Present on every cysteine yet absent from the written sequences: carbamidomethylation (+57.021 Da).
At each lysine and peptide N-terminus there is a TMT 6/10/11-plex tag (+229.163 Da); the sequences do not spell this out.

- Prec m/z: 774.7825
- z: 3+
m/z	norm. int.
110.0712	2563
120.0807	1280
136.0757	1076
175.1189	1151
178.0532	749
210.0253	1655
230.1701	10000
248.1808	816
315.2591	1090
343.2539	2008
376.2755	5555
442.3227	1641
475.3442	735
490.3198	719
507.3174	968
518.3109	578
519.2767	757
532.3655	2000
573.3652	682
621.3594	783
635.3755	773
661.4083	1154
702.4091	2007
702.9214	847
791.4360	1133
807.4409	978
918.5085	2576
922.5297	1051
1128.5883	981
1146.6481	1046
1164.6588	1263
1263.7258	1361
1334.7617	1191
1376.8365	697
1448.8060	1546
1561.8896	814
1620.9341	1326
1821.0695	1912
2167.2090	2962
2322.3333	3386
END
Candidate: LVMEPTFKPWQMK
ID confidence: firm, 99%
Calculated mass: 2321.3248 Da
Error: +0.4 ppm
Matched intensity: 52%
Cleavages seen: 8 of 12
From protein: Presequence protease, mitochondrial (PITRM1, Q5JRX3)
Protein's organism: Homo sapiens
Measured neutral mass: 2321.326 Da
Order not fixed by the main ion series: P5-K8, P9-W10
Interpreted peaks:
mz,ion
120.08,imm F
230.17,intact tag
315.26,a1
343.25,b1
376.28,y1
442.32,b2
507.32,y2
573.37,b3
635.38,y3
702.41,b4
702.92,b8²⁺
918.51,y5
1620.93,y9
2322.33,prec

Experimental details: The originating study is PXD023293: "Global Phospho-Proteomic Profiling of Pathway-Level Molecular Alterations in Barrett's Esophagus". Species sampled: Homo sapiens. Sample conditions: material: esophageal biopsy; multiplexed: Barrett's esophagus, paired adjacent normal and non-Barrett's control biopsies. The peptides come from proteins digested with trypsin. Mass spectrometer used: Q Exactive HF-X. Charge deconvolution was applied to those fragments whose charge was readable.